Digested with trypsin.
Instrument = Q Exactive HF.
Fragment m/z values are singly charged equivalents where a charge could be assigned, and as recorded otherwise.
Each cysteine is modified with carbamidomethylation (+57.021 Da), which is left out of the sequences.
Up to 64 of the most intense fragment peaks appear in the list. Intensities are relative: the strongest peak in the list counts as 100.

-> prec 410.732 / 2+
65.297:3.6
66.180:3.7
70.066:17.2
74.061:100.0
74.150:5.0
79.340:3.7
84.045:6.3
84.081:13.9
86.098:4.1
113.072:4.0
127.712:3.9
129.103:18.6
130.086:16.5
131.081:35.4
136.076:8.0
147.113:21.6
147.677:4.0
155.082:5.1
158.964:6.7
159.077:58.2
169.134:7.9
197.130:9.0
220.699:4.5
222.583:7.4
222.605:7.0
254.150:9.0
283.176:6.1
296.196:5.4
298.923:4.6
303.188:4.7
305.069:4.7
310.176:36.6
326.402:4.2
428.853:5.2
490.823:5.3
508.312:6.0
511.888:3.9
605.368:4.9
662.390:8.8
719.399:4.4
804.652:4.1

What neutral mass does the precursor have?
819.449 Da, found by subtracting 1.00728 from the m/z and multiplying the difference by 2.

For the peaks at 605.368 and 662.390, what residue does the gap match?
A residue mass of 57.021, that of glycine (G), matches the observed gap of 57.022.

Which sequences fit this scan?
TGGPVVYK - 99%

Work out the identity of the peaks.
70.066 (imm. P); 74.061 (a1+); 84.081 (imm. K-NH3); 129.103 (y1-H2O+); 130.086 (y1-NH3+); 131.081 (a2+); 136.076 (imm. Y); 147.113 (y1+); 155.082 (GP internal); 159.077 (b2+); 169.134 (PV-CO internal); 197.130 (PV internal); 254.150 (GPV internal); 296.196 (PVV internal); 303.188 (y5++); 310.176 (y2+); 508.312 (y4+); 605.368 (y5+); 662.390 (y6+); 719.399 (y7+)